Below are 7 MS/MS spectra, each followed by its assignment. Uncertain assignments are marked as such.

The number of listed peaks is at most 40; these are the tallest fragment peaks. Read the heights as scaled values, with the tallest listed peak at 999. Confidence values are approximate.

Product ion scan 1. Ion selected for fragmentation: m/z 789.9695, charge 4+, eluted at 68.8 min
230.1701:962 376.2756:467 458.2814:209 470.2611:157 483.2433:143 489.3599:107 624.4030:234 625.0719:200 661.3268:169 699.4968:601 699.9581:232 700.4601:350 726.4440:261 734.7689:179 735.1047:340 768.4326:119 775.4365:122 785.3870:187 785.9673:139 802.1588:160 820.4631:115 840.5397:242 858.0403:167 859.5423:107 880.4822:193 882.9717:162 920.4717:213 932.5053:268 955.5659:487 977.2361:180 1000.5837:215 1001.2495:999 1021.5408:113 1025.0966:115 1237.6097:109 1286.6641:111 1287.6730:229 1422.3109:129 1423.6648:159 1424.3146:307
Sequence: unassigned
Precursor neutral mass: 3155.849 Da

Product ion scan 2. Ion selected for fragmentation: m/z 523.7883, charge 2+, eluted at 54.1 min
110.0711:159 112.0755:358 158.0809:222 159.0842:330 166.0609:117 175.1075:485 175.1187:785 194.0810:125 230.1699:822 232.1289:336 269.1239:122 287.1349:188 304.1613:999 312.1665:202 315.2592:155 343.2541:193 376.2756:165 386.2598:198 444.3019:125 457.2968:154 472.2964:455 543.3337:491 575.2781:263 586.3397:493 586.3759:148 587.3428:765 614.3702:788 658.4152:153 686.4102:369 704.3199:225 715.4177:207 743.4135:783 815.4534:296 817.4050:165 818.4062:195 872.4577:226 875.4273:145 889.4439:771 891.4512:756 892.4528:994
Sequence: (+229.16)-LEAAEER
Assignment confidence: toss-up, 45%
Not ruled out: (+229.16)-IEAAEER (toss-up, 45%)
Precursor neutral mass: 1045.562 Da
Labelled peaks for the first candidate: y2 at 304.16, tag ion at 230.17, b4 at 614.37, y1 at 175.12, b5 at 743.41, b3 at 543.33, b2 at 472.30, y5 at 575.28, b6 at 872.46, y6 at 704.32, a5 at 715.42, b1 at 343.25, y2-NH3 at 287.13, a1 at 315.26, a4 at 586.38, a2 at 444.30

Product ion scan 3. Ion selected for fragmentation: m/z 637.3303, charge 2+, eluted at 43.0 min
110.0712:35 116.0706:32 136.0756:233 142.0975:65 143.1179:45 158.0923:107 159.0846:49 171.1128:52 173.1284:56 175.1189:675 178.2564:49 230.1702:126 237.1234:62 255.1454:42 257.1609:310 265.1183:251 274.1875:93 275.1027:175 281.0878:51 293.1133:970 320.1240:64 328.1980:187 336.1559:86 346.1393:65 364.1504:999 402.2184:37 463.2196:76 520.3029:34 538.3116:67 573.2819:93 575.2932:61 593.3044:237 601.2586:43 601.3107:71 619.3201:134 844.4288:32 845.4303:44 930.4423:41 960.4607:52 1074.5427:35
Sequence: no peptide assigned
Precursor neutral mass: 1272.646 Da

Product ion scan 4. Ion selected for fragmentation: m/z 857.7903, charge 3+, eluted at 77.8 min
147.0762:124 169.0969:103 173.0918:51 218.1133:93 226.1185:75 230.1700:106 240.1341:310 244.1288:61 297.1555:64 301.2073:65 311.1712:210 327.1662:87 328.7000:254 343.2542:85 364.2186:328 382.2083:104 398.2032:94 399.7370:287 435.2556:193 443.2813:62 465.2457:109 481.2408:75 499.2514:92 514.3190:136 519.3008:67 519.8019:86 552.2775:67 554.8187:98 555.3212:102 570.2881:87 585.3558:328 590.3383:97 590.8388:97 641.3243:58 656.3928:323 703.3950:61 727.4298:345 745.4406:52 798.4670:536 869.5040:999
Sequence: no peptide assigned
Precursor neutral mass: 2570.349 Da

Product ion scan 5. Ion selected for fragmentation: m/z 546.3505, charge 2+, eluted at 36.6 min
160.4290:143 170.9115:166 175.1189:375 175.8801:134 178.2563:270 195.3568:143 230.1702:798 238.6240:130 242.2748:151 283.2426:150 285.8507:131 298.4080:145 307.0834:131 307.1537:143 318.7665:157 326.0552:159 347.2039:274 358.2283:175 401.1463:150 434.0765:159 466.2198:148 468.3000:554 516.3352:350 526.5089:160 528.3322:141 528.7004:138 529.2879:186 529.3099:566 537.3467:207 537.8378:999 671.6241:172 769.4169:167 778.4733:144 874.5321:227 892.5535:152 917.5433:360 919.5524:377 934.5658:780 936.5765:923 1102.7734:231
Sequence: unknown
Precursor neutral mass: 1090.686 Da

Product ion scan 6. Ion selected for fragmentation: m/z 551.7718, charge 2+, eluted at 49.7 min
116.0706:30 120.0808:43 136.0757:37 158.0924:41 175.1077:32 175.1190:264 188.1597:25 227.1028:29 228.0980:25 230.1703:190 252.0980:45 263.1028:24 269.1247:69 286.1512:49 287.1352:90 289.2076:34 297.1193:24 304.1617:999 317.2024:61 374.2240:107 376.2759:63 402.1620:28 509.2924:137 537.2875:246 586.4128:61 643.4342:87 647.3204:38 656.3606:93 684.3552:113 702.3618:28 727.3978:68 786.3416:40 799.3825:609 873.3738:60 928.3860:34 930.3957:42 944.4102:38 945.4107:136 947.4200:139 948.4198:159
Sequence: (+229.16)-SGYFDER
Assignment confidence: very likely, 95%
PTMs: a TMT 6/10/11-plex tag on the N-terminus
Theoretical neutral mass: 1101.5294 Da
Share of listed intensity explained: 72%
Backbone bonds with an ion: 6 of 6
Precursor neutral mass: 1101.529 Da
Residues whose order the peaks leave open: none
Labelled peaks: y2 at 304.16, b5 at 799.38, y1 at 175.12, b3 at 537.29, tag ion at 230.17, a3 at 509.29, b4 at 684.36, b2 at 374.22, a4 at 656.36, y2-NH3 at 287.14, b1 at 317.20, y2-H2O at 286.15, imm. F at 120.08, y1-NH3 at 158.09, y6 at 786.34, imm. Y at 136.08, a1 at 289.21, y3-NH3 at 402.16, FD internal at 263.10

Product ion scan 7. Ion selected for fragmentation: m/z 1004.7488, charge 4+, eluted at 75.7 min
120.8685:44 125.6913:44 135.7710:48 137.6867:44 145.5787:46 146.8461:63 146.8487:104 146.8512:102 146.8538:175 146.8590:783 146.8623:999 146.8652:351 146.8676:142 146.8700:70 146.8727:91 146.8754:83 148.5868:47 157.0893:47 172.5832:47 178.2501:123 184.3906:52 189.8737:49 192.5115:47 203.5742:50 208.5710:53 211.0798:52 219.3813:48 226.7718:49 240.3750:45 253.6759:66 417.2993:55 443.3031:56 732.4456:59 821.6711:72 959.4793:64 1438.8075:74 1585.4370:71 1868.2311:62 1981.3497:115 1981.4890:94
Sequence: no peptide assigned
Precursor neutral mass: 4014.966 Da

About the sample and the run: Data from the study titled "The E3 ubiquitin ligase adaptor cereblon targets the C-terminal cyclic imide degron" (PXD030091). Species in the dataset: Homo sapiens and Bos taurus. The study maps C-terminal cyclic imide post-translational modifications in proteins and tests whether the E3 ligase adaptor cereblon recognises them as degrons. Proteomes of tissues (red blood cells, bovine lens) and human cell lines were profiled by TMT-labelled quantitative proteomics to see how cereblon regulates these modifications globally. Experimental condition: strain: HEK293T; material: cells. Peptides were produced with trypsin as the protease. The instrument in this experiment was Orbitrap Fusion Lumos; ions were fragmented by HCD.